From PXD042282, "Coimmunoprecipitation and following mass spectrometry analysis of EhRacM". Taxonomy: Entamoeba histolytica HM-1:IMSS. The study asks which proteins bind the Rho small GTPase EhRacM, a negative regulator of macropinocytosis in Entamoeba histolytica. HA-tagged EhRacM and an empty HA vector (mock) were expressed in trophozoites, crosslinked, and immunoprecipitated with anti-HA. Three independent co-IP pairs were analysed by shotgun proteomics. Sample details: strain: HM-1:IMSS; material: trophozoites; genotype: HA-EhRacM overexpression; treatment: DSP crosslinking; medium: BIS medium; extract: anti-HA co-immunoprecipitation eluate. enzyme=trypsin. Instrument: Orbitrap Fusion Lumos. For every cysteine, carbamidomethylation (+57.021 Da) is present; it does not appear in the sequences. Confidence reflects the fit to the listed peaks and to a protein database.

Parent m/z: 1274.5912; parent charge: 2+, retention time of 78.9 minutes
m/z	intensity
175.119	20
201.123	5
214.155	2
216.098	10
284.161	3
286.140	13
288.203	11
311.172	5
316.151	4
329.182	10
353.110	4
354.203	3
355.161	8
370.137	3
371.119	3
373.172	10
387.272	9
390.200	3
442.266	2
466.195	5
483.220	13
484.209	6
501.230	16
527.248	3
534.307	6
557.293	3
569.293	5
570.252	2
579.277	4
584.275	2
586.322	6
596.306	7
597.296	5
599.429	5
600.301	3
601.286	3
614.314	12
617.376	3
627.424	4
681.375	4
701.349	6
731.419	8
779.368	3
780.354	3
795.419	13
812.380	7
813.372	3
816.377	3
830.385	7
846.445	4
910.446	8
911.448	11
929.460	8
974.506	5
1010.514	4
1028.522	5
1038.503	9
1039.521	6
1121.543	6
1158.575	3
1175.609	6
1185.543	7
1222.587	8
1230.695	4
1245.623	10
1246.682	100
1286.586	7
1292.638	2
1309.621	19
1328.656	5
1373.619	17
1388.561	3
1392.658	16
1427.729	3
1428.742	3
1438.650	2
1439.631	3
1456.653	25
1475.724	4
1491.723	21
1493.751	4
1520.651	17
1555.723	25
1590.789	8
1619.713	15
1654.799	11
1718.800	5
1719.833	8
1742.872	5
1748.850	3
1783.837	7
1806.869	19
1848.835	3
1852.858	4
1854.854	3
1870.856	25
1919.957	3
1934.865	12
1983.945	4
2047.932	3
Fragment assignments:
  1456.653 y12-CH4SO
  1555.723 y13-CH4SO
  1870.856 y16-CH4SO
  175.119 y1
  1520.651 y12
  501.230 b5
  1619.713 y13
  483.220 b5-H2O
  286.140 b3
  795.419 y6
  614.314 b6
  1934.865 y16
  911.448 b9-H2O
  288.203 y2
  1654.799 y14-CH4SO
  373.172 b4
  329.182 LSQ internal
  387.272 y3
  1038.503 y8
  910.446 y7
  929.460 b9
  731.419 y6-CH4SO
  355.161 b4-H2O
  830.385 b8
  596.306 b6-H2O
  1783.837 y15-CH4SO
  812.380 b8-H2O
  534.307 y4
  701.349 b7
  586.322 a6
  1028.522 b10
  311.172 LSQ-H2O internal
  974.506 y8-CH4SO
  1718.800 y14
  1010.514 b10-H2O
  1983.945 y17-CH4SO
  316.151 DLS internal
  846.445 y7-CH4SO
  681.375 y5
  617.376 y5-CH4SO
  2047.932 y17
  442.266 LSQI internal
Likeliest peptide: GDLSQISEVVMSTM(+31.99)QDNFM(+15.99)VIR
Posterior probability: 0.65
Not ruled out: GDLSQISEVVM(+31.99)STMQDNFM(+15.99)VIR (confidence 0.20)
Taxon: Entamoeba histolytica; Observed mass: 2547.168 Da